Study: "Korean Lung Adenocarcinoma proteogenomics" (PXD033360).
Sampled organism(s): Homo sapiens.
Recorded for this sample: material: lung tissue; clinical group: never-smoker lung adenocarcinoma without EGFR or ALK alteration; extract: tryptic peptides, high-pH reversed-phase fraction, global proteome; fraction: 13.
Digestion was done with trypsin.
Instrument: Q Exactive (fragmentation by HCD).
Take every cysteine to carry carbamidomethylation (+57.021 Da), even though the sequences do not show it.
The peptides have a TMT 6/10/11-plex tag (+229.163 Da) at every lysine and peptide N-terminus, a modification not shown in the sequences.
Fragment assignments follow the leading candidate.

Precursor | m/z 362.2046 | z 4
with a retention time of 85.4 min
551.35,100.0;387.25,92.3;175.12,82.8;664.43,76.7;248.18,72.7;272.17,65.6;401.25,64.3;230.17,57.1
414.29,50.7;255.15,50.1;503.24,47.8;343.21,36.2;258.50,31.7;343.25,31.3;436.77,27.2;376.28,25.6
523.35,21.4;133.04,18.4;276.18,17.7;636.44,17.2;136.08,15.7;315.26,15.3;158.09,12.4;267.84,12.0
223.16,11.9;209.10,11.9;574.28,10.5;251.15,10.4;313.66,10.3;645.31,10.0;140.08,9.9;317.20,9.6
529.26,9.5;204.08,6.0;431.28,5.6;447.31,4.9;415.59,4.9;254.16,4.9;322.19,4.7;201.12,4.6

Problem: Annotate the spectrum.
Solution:
y1	175.12
y2	272.17
y3	343.21
y4	503.24
y5	574.28
y6	645.31
b1	343.25
b2	414.29
b3	551.35
b3++	276.18
b4	664.43
b5++	401.25
b5+++	267.84
b6++	436.77
y1-NH3	158.09
y2-H2O	254.16
y2-NH3	255.15
a1	315.26
a3	523.35
a4	636.44
internal AH	209.10
internal HL-CO	223.16
internal HL	251.15
internal AHL	322.19
imm(C(cam))	133.04
whole tag	230.17

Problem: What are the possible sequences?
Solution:
* LAHLHAACAPR: near certain

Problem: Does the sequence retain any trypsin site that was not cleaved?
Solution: None present.

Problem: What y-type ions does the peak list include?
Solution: y1, y2, y3, y4, y5 and y6.

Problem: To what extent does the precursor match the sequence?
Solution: Error -2.2 ppm vs. calculated m/z 362.2054.

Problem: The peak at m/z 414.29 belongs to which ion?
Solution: That's b2 at m/z 414.29, in other words the first 2 residues (LA), charge 1+.